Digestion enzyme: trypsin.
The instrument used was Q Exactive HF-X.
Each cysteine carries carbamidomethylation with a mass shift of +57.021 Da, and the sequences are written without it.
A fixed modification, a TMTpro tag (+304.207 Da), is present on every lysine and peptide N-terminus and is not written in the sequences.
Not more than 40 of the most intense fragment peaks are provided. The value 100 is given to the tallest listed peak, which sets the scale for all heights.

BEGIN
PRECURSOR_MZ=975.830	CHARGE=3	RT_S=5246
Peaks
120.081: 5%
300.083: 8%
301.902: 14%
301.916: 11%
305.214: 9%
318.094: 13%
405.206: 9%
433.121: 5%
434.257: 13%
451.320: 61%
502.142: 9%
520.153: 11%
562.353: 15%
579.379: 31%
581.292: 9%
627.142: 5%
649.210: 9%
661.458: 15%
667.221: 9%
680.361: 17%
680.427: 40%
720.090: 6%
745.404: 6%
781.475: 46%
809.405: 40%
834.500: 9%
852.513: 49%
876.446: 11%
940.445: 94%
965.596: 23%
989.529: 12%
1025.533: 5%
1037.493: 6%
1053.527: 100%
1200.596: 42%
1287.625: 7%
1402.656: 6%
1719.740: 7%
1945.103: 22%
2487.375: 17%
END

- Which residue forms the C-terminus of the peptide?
  That is lysine (K).

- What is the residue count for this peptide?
  A total of 20 residues.

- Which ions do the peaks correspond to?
  y1 +K = 451.320, y2 +Q = 579.379, y3 +T = 680.427, y4 +T = 781.475, y5 +A = 852.513, y6 +L = 965.596, b1 +E = 434.257, b2 +M[+15.9949] = 581.292, b3 +V = 680.361, b4 +E = 809.405, b5 +M = 940.445, b6 +L = 1053.527, b7 +F = 1200.596, b8 +S = 1287.625, b9 +D = 1402.656, b12 +DSD = 1719.740, y2-NH3 = 562.353, y5-H2O = 834.500, b4-CH4SO = 745.404, b5-CH4SO = 876.446, b6-CH4SO = 989.529, a6 = 1025.533, SDD-H2O internal = 300.083, SDD internal = 318.094, DDSD internal = 433.121, immonium F = 120.081, whole tag = 305.214

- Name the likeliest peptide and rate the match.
  #1 EM[+15.9949]VEMLFSDDSDLQLATTQK | very strong, 99%

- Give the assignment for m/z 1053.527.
  At m/z 1053.527: b6, corresponding to the first 6 residues (EMVEML), charge 1+.

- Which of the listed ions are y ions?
  y1, y2, y3, y4, y5 and y6.

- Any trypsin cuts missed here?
  Zero missed sites.